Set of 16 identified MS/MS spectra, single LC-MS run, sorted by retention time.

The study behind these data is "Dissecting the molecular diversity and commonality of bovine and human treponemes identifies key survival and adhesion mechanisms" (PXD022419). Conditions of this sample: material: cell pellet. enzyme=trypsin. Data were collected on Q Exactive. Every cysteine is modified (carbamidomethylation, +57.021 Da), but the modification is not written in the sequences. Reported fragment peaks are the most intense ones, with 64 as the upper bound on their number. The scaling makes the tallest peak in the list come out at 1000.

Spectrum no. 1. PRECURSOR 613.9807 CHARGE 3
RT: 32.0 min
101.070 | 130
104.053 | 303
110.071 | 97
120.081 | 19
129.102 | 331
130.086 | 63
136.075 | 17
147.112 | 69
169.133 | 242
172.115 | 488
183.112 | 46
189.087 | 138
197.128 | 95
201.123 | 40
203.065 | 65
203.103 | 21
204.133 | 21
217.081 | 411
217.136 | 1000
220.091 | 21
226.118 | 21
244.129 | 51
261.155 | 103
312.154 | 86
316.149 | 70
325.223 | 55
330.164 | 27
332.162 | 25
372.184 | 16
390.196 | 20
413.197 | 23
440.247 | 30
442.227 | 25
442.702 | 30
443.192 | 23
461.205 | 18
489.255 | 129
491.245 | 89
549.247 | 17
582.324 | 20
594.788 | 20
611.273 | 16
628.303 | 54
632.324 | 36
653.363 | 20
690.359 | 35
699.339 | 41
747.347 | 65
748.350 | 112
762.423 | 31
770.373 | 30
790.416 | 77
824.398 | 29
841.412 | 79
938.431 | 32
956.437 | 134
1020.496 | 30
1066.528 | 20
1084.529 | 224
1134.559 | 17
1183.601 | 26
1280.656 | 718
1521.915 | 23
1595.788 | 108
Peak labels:
217.14  a2
1280.66  y12
217.08  internal-SE
129.10  y1-H2O
104.05  immonium M
169.13  internal-VP-CO
1084.53  y10
189.09  internal-SE-CO
956.44  y9
1595.79  y15
261.16  y2
110.07  immonium H
197.13  internal-VP
491.25  y4
312.15  internal-ISE-H2O
841.41  y8
316.15  internal-SEV
147.11  y1
130.09  y1-NH3
325.22  internal-PVK
628.30  y5
244.13  y2-NH3
183.11  internal-IS-H2O
699.34  y6
201.12  internal-IS
632.32  y12-NH3²⁺
690.36  y13²⁺
938.43  y9-H2O
440.25  internal-PVKD
770.37  y7
330.16  internal-ISE
1183.60  y11
332.16  b3
443.19  b4-H2O
582.32  internal-PVKDAA
390.20  y3
1066.53  y10-H2O
461.21  b4
372.18  y3-H2O
611.27  y5-NH3
Top candidate: MISEVPVKDAAAHTENK
Est. probability: 99%
Other candidates: none
Intensity explained: 78% | Precursor neutral mass: 1838.920 Da

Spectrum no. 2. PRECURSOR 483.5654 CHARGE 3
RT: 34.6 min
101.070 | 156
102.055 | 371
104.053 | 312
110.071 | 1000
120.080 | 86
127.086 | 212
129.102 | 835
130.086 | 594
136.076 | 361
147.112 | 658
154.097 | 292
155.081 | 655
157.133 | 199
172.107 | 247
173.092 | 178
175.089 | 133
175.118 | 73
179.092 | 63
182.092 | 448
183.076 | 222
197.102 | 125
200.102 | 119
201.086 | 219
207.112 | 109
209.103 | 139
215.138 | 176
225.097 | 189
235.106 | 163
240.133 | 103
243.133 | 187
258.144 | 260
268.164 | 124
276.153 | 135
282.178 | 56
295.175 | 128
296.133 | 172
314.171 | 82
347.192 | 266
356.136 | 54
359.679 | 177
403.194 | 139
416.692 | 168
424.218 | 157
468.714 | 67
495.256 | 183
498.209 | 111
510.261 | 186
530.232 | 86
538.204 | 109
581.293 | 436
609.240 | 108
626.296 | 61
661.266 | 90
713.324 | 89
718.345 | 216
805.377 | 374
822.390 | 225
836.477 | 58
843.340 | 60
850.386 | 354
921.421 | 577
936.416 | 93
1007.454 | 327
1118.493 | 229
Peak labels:
110.07  immonium H
129.10  y1-H2O
147.11  y1
130.09  y1-NH3
921.42  b9-H2O
182.09  b2-H2O
581.29  y5
805.38  y7
102.06  immonium E
136.08  immonium Y
850.39  b8-H2O
1007.45  y9
104.05  immonium M
347.19  y3
258.14  y2-H2O
172.11  a2
1118.49  y10-H2O
183.08  b2-NH3
201.09  internal-EA
718.35  y6
225.10  internal-SH
243.13  internal-IE
510.26  y4
495.26  b5-H2O
173.09  internal-EA-CO
359.68  y6²⁺
215.14  internal-IE-CO
296.13  internal-SHA
235.11  internal-AY
424.22  b4-H2O
101.07  a1
403.19  y7²⁺
209.10  internal-HA
276.15  y2
295.18  b3-H2O
197.10  internal-SH-CO
200.10  b2
207.11  internal-AY-CO
936.42  y8
713.32  b7-H2O
314.17  internal-AIE
468.71  y8²⁺
626.30  b6-H2O
356.14  internal-MSH
Top candidate: QAIEAMSHAYAEK
Est. probability: 99%
Other candidates: none
Intensity explained: 79% | Precursor neutral mass: 1447.674 Da

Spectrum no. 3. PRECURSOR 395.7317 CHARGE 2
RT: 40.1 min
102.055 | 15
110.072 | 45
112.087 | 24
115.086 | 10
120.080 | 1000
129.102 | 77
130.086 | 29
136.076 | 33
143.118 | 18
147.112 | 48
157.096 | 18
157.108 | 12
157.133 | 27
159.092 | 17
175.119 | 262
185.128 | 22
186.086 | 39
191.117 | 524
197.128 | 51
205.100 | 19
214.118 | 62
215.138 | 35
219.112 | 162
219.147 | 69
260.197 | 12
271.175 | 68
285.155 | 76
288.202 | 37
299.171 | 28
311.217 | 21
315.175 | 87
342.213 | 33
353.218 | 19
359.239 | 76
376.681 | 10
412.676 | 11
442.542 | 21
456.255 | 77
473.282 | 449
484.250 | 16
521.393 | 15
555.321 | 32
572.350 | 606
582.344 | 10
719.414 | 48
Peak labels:
120.08  immonium F
572.35  y5
191.12  a2
473.28  y4
175.12  y1
219.11  b2
456.26  y4-NH3
359.24  y3
285.16  internal-VNA
271.18  y2-NH3
214.12  internal-VN
719.41  y6
186.09  internal-NA
288.20  y2
342.21  y3-NH3
555.32  y5-NH3
299.17  internal-NAL
157.13  internal-AL-CO
112.09  immonium R-NH3
185.13  internal-AL
157.11  y1-H2O
Top candidate: AFVNALR
Est. probability: 99%
Other candidates: none
Intensity explained: 84% | Precursor neutral mass: 789.449 Da

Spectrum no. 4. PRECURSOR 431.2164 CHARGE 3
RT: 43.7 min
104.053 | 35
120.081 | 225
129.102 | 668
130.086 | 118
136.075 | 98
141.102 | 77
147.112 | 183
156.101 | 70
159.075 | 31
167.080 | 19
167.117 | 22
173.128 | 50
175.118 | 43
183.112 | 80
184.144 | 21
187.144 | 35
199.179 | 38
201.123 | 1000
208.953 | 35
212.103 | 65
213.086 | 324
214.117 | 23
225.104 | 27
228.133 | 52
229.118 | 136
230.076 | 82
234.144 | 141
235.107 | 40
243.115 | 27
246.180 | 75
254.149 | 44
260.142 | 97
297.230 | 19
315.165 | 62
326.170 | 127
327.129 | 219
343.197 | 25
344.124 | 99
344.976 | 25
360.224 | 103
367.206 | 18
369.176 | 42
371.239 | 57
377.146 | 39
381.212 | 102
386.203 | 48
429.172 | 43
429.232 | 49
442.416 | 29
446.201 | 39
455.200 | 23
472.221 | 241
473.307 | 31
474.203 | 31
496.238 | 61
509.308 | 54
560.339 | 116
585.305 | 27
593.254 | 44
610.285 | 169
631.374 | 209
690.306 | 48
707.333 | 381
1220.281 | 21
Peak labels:
129.10  y1-H2O
707.33  y6
472.22  b4
120.08  immonium F
327.13  internal-PND
147.11  y1
610.29  y5
234.14  y2
326.17  internal-PDI
130.09  y1-NH3
381.21  y3
344.12  internal-MPD
260.14  b2
496.24  y4
690.31  y6-NH3
593.25  y5-NH3
377.15  internal-NDF
104.05  immonium M
585.31  b5
243.12  b2-NH3
Top candidate: KMPDIPNDFSK
Est. probability: 99%
Other candidates: none
Intensity explained: 46% | Precursor neutral mass: 1290.627 Da
Probable co-eluting peptide: DLASLNVK, charge 2, m/z 430.25; its peaks: b2 229.12, y2 246.18, y3 360.22, y4 473.31, y5 560.34, y6 631.37

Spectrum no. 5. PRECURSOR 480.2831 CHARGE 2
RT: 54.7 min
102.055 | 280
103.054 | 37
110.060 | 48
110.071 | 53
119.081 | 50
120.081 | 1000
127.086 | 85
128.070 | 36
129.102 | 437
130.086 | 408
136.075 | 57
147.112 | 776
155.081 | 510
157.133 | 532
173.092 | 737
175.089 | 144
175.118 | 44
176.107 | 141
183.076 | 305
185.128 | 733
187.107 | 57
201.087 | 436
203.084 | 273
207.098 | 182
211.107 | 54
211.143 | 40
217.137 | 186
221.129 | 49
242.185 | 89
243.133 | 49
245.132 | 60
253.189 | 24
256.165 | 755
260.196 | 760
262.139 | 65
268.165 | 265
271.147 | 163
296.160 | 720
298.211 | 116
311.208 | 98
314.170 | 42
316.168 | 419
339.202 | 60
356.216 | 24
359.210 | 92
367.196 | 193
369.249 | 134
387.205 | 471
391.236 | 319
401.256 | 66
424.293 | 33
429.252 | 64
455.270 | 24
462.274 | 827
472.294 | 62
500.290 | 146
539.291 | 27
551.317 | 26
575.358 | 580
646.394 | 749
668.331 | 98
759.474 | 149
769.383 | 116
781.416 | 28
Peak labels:
462.27  y4
147.11  y1
260.20  y2
256.17  internal-ALA
646.39  y6
173.09  a2
185.13  internal-AL
296.16  b3-H2O
575.36  y5
157.13  internal-AL-CO
387.21  internal-AIAM
129.10  y1-H2O
201.09  b2
316.17  internal-IAM
130.09  y1-NH3
391.24  y3
183.08  b2-H2O
102.06  a1
203.08  internal-AM
367.20  b4-H2O
217.14  internal-MI-CO
759.47  y7
175.09  internal-AM-CO
369.25  internal-ALAI
298.21  internal-LAI
242.19  y2-H2O
429.25  internal-IAMI
245.13  internal-MI
314.17  b3
551.32  b6-H2O
Top candidate: EALAIAMIK
Est. probability: 99%
Other candidates: none
Intensity explained: 75% | Precursor neutral mass: 958.552 Da

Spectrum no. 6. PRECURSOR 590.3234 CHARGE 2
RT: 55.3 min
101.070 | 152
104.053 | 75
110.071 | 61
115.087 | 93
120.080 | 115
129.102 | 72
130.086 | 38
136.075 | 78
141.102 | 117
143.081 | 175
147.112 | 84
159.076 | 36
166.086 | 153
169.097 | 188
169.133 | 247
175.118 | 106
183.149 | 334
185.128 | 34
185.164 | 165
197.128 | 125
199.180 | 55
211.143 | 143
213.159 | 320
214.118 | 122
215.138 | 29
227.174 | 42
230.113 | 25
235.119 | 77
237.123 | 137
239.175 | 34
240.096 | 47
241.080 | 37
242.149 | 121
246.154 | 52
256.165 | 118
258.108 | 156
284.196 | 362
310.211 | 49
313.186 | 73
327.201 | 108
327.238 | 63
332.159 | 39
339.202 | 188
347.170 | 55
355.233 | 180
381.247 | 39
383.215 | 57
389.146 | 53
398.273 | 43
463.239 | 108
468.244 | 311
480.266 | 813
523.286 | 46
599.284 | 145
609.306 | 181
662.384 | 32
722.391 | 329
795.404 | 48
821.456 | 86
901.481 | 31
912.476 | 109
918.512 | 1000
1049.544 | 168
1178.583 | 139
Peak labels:
169.10  b2
141.10  a2
120.08  immonium F
912.48  y8
147.11  y1
136.08  immonium Y
129.10  y1-H2O
130.09  y1-NH3
662.38  y6
Top candidate: APVSYAPFSLK
Est. probability: 90%
Other candidates: none
Intensity explained: 9% | Precursor neutral mass: 1178.632 Da
Probable co-eluting peptide: AAIPIQEMPVLEPHAR, charge 3, m/z 591.32; its peaks: b2 143.08, y1 175.12, y2 246.15, b3 256.17, y3 383.22, y4 480.27, y5 609.31, y6 722.39, y8 918.51

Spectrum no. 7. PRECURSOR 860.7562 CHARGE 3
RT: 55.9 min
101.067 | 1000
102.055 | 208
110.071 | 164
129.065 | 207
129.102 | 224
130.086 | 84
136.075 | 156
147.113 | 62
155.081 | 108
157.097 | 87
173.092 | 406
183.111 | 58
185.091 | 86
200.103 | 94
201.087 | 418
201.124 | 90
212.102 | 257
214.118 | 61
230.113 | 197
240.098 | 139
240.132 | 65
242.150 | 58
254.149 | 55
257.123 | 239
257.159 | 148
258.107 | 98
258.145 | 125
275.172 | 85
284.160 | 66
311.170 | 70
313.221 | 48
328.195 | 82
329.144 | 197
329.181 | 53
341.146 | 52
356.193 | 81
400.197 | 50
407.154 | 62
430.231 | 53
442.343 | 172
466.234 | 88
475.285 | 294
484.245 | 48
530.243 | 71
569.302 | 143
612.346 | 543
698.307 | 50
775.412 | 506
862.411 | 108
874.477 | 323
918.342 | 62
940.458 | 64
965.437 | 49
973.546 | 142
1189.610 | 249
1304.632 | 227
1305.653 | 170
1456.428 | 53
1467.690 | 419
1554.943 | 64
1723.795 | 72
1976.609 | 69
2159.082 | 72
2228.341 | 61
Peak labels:
612.35  y5
775.41  y6
1467.69  y12
201.09  b2
173.09  a2
874.48  y7
475.29  y4
212.10  internal-QT-H2O
1189.61  y10
257.12  internal-GAQ
1304.63  y11
129.10  y1-H2O
102.06  immonium E
129.07  internal-AG
329.14  b3
230.11  internal-QT
110.07  immonium H
136.08  immonium Y
257.16  y2-H2O
973.55  y8
240.10  internal-EQ-H2O
258.15  y2-NH3
862.41  y15²⁺
258.11  internal-EQ
200.10  internal-AQ
201.12  internal-SL
157.10  internal-GV
275.17  y2
130.09  y1-NH3
356.19  internal-VGAQ
1723.80  y15
311.17  internal-SLQ-H2O
940.46  y17²⁺
147.11  y1
407.15  internal-QYD
214.12  internal-GVG
183.11  internal-SL-H2O
242.15  internal-LQ
329.18  internal-SLQ
430.23  internal-QTSL
400.20  internal-VYH
Top candidate: AEQTSLAGVGAQYDSEVVYHSLQK
Est. probability: 99%
Other candidates: none
Intensity explained: 72% | Precursor neutral mass: 2579.247 Da

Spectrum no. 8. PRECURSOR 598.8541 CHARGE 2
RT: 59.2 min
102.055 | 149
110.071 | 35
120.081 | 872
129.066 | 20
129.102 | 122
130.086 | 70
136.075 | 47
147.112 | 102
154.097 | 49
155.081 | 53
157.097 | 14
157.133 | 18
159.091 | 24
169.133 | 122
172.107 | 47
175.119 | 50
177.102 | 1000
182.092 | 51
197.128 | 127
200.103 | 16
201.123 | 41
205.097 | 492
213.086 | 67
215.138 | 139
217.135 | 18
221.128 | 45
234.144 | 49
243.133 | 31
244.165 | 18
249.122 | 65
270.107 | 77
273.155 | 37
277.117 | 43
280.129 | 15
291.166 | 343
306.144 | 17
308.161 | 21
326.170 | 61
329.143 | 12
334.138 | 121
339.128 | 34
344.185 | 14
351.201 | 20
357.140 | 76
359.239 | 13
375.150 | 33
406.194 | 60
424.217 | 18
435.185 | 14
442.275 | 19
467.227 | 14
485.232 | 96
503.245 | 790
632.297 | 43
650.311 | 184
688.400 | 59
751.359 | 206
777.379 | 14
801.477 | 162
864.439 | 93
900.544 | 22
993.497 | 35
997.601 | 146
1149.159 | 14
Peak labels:
801.48  y7
102.06  immonium E
997.60  y9
688.40  y6
182.09  b2-H2O
175.12  y1
172.11  a2
900.54  y8
200.10  b2
280.13  b3-NH3
359.24  y3
Top candidate: QAPVLSLEALR
Est. probability: 90%
Other candidates: none
Intensity explained: 11% | Precursor neutral mass: 1195.694 Da
Probable co-eluting peptide: GFEITFPDGSK, charge 2, m/z 599.29; its peaks: y1 147.11, b2 205.10, y2 234.14, y3 291.17, b3 334.14, y4 406.19, y5 503.25, y6 650.31, y7 751.36, y8 864.44

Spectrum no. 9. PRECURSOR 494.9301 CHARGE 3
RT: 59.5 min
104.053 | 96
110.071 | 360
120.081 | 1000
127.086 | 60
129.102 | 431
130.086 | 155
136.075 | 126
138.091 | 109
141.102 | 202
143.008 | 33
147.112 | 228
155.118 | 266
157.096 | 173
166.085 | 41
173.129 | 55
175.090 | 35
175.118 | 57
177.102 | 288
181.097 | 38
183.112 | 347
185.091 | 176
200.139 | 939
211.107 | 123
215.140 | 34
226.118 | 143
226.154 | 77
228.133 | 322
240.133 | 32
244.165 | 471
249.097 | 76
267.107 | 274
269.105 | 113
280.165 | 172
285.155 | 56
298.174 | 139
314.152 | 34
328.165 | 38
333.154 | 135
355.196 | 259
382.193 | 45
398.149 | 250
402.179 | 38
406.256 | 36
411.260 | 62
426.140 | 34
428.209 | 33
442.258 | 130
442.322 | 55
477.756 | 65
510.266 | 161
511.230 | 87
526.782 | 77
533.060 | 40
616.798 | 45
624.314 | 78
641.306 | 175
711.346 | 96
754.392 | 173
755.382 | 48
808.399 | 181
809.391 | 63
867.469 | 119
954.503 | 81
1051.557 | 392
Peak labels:
120.08  immonium F
200.14  a2
244.17  y2
129.10  y1-H2O
1051.56  y9
110.07  immonium H
228.13  b2
267.11  internal-HE
355.20  y3-H2O
398.15  internal-MHE
147.11  y1
185.09  internal-PS
641.31  y5
157.10  internal-PS-CO
754.39  y6
280.17  internal-PSL-H2O
510.27  y4
130.09  y1-NH3
298.17  internal-PSL
211.11  b2-NH3
867.47  y7
269.11  internal-MH
104.05  immonium M
511.23  internal-LMHE
954.50  y8
226.15  y2-H2O
249.10  internal-HE-H2O
477.76  y8²⁺
411.26  internal-PSLL
285.16  b3
Top candidate: NLGFPSLLMHEPK
Est. probability: 99%
Other candidates: none
Intensity explained: 70% | Precursor neutral mass: 1481.768 Da

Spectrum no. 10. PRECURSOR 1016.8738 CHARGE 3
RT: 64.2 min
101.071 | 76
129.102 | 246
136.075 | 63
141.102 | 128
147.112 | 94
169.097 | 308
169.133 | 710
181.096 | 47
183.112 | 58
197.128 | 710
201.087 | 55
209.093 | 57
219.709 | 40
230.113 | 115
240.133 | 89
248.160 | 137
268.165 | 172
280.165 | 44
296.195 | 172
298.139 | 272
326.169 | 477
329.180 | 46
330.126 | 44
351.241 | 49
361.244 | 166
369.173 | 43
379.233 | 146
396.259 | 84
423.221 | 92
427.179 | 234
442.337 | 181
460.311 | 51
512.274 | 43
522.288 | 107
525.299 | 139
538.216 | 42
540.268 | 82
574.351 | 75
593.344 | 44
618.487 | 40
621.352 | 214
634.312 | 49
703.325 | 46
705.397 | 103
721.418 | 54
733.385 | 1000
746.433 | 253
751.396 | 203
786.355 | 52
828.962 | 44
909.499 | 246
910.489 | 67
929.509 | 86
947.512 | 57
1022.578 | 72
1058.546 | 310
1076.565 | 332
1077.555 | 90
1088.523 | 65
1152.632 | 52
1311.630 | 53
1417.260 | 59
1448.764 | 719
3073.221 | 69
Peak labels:
733.39  b7-H2O
1448.76  y13
326.17  internal-PVE
1076.57  b10
1058.55  b10-H2O
298.14  internal-PAE
746.43  y7
129.10  y1-H2O
909.50  y8
427.18  internal-PAEE
751.40  b7
268.17  internal-PAV
296.20  internal-VPV
361.24  y3
525.30  internal-PVVTQ
248.16  y2
522.29  internal-PVEPV
147.11  y1
423.22  internal-PVEP
929.51  b9-H2O
396.26  internal-KPAV
540.27  internal-PAEEL
101.07  immonium Q
574.35  y5
1022.58  y9
136.08  immonium Y
947.51  b9
209.09  b2-H2O
460.31  y4
634.31  b6-H2O
703.33  internal-PAEELY
329.18  internal-VTQ
330.13  internal-AEE
Top candidate: EPEKPAVPVEPVVTQPAEELYTANVLTK
Est. probability: 90%
Other candidates: none
Intensity explained: 62% | Precursor neutral mass: 3047.600 Da

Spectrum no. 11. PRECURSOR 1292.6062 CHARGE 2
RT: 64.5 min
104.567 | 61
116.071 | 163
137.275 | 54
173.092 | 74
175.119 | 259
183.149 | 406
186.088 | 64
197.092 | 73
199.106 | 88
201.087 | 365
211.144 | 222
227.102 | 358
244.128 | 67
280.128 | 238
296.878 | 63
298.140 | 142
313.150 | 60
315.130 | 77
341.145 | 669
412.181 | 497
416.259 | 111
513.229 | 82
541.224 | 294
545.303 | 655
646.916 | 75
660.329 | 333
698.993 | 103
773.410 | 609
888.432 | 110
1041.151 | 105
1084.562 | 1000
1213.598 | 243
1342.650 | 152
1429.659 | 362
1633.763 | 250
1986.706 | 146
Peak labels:
1084.56  y9
341.15  internal-PEN
545.30  y4
773.41  y6
412.18  internal-PENA
183.15  internal-PL-CO
201.09  b2
1429.66  y12
227.10  internal-PE
660.33  y5
541.22  internal-PENAE
175.12  y1
1633.76  y14
1213.60  y10
280.13  b3-H2O
211.14  internal-PL
1342.65  y11
298.14  b3
416.26  y3
888.43  y7
199.11  internal-PE-CO
315.13  internal-ENA
173.09  a2
186.09  internal-NA
Top candidate: EAPLPENAEGFSEEPVDIDELQR
Est. probability: 99%
Other candidates: none
Intensity explained: 88% | Precursor neutral mass: 2583.198 Da

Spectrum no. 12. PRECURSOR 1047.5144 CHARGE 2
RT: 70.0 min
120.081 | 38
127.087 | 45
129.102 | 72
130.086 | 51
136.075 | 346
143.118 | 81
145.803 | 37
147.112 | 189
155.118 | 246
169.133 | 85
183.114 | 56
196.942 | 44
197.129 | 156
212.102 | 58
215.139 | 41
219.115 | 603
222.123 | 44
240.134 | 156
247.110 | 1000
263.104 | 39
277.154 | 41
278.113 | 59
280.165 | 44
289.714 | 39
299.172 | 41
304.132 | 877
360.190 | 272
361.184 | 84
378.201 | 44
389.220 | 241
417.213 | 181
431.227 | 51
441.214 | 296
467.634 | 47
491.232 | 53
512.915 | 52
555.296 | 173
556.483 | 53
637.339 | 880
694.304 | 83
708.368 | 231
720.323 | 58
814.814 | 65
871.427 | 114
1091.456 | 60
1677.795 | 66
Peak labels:
247.11  b2
637.34  y5
304.13  b3
219.12  a2
136.08  immonium Y
441.21  y3
360.19  internal-PVY
389.22  a4
708.37  y6
147.11  y1
417.21  b4
240.13  b3-CH4SO
197.13  internal-PV
871.43  y7
169.13  internal-PV-CO
129.10  y1-H2O
1677.80  y15
278.11  internal-YGG
491.23  internal-PVYM
431.23  internal-YAPV
130.09  y1-NH3
378.20  internal-TLY
277.15  internal-IY
215.14  internal-TL
Top candidate: M(ox)VGIYGGISDTLYAPVYMK
Est. probability: 90%
Other candidates: none
Intensity explained: 80% | Precursor neutral mass: 2093.014 Da

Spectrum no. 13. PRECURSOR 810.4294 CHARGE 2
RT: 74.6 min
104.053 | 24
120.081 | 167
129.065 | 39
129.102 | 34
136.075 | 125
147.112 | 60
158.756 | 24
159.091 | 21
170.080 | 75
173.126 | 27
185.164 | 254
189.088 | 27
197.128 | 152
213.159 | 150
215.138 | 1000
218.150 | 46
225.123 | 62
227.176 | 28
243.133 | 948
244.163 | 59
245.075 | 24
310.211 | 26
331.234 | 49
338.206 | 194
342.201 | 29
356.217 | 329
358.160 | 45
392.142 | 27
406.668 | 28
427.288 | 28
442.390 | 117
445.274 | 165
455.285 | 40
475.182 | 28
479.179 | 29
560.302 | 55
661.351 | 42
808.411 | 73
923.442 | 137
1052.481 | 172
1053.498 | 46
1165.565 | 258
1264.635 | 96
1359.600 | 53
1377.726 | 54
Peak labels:
215.14  a2
243.13  b2
356.22  b3
1165.57  y10
185.16  internal-IV-CO
338.21  b3-H2O
1052.48  y9
120.08  immonium F
445.27  y4
213.16  internal-IV
923.44  y8
1264.64  y11
808.41  y7
225.12  b2-H2O
147.11  y1
560.30  y5
1377.73  y12
331.23  y3
218.15  y2
358.16  internal-LED
661.35  y6
455.29  b4
129.10  y1-H2O
342.20  internal-VLE
479.18  internal-DFTD
427.29  a4
227.18  internal-II
392.14  internal-EDF
245.08  internal-ED
Top candidate: EIIVLEDFTDNLAK
Est. probability: 99%
Other candidates: none
Intensity explained: 84% | Precursor neutral mass: 1618.844 Da

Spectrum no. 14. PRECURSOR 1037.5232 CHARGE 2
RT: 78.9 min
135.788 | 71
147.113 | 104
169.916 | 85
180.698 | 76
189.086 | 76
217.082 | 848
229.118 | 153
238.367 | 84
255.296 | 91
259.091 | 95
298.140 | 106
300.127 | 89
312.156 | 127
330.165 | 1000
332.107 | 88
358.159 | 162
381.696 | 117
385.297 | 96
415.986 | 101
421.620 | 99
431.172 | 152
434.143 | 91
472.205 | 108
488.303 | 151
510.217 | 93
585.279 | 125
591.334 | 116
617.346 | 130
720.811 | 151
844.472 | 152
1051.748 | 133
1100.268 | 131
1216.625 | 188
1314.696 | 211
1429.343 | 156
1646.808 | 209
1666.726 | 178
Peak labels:
330.17  b3
217.08  b2
1314.70  y11
358.16  internal-EVE
229.12  internal-DI
431.17  internal-VSDE
844.47  y7
488.30  y4
617.35  y5
312.16  b3-H2O
147.11  y1
259.09  internal-EE
332.11  internal-SDE
189.09  a2
Top candidate: TDIVSDEVEEINIEDLIK
Est. probability: 90%
Other candidates: none
Intensity explained: 56% | Precursor neutral mass: 2073.032 Da

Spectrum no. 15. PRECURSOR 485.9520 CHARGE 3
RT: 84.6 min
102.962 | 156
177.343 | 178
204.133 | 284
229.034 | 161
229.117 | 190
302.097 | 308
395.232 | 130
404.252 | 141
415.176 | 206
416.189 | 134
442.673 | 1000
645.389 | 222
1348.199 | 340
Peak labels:
302.10  internal-DAD
204.13  y2
645.39  y6
415.18  b4
229.12  b2
404.25  y4
Top candidate: IDADILAVLQSLGK
Est. probability: 90%
Other candidates: none
Intensity explained: 39% | Precursor neutral mass: 1454.834 Da

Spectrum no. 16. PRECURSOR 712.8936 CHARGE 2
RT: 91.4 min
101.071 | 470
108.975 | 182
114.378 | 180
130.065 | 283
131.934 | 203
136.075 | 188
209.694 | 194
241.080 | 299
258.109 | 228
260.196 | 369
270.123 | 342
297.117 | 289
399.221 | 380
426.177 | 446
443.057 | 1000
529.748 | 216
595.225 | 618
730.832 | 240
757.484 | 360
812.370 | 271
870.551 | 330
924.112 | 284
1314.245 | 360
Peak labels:
101.07  immonium Q
426.18  b3
399.22  internal-DIVA
260.20  y2
757.48  y7
270.12  a2
870.55  y8
Top candidate: (pyro)-QWQELDIVAVLK
Est. probability: 90%
Other candidates: none
Intensity explained: 35% | Precursor neutral mass: 1423.773 Da